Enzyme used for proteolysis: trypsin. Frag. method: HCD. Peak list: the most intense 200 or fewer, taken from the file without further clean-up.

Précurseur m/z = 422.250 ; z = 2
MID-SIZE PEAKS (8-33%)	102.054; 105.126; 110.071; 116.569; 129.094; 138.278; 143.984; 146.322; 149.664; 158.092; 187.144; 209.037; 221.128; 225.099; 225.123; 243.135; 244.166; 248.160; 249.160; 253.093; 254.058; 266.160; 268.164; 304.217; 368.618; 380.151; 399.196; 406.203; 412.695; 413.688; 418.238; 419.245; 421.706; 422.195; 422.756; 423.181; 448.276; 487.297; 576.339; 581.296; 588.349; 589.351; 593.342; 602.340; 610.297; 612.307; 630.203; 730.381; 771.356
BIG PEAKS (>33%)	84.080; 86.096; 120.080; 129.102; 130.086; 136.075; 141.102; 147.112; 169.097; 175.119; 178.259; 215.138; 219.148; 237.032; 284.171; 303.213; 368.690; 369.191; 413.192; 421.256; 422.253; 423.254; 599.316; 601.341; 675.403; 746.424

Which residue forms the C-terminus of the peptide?
Lysine, symbol K.

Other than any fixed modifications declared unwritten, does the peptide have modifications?
Negative.

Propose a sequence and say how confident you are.
PAVQSITK, 98%

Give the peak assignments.
imm. K-17: 84.080
imm. L/I: 86.096
y_1-18: 129.102
y_1-17: 130.086
a_2: 141.102
y_1: 147.112
b_2: 169.097
y_2: 248.160
b_3: 268.164
p^2: 422.253
p^2 13C: 422.756
y_4: 448.276
y_5: 576.339
y_6: 675.403

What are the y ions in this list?
y1, y2, y4, y5 and y6.

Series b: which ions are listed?
b2 and b3.

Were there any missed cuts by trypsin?
No missed sites.